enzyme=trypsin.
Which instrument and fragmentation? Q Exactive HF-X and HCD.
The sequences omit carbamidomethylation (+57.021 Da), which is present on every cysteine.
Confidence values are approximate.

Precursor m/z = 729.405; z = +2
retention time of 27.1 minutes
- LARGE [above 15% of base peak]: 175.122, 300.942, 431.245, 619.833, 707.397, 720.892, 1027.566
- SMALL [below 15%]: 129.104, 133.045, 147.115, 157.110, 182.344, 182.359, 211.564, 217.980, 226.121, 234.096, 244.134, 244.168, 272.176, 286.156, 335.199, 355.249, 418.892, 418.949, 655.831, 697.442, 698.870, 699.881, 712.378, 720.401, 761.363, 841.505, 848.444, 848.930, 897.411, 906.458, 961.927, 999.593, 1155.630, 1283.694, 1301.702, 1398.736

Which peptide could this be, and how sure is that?
RVVTQLSGGEQQR
Probability: 99%
Also possible: none found

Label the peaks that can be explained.
175.12	y1
431.25	y3
761.36	y7
1301.70	y12
355.25	b3
697.44	b6
841.51	b8
1027.57	b10
1155.63	b11
1283.69	b12
157.11	y1-H2O
286.16	y2-NH3
720.40	precursor-H2O 2+
720.89	precursor-NH3 2+